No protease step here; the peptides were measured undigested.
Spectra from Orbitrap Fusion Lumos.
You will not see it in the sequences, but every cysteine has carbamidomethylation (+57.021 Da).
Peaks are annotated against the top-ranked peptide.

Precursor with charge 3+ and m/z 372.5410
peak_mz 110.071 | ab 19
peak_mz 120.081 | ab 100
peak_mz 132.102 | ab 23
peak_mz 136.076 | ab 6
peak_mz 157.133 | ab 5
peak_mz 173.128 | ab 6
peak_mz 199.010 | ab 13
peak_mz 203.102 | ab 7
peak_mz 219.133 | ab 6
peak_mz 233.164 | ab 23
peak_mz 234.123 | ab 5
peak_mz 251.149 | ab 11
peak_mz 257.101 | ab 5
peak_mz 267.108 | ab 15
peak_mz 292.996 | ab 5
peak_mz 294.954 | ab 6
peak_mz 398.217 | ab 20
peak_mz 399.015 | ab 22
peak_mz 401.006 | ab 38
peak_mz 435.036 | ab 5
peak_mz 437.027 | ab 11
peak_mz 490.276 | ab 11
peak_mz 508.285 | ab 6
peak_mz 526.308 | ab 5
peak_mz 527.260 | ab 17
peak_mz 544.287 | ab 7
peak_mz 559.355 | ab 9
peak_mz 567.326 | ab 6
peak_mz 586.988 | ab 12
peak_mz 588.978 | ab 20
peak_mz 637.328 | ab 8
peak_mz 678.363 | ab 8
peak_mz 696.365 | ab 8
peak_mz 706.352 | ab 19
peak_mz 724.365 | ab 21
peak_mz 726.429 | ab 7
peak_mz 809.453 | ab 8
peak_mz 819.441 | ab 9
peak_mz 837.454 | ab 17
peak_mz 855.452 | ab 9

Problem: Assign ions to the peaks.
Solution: y1 at 132.102 | y2 at 219.133 | y7 at 855.452 | b3 at 398.217 | b4 at 527.260 | a2 at 233.164 | internal LH at 251.149 | internal HE at 267.108 | internal LHEK at 508.285 | imm H at 110.071 | imm F at 120.081

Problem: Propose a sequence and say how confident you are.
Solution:
- FLHEKLESL [0.99]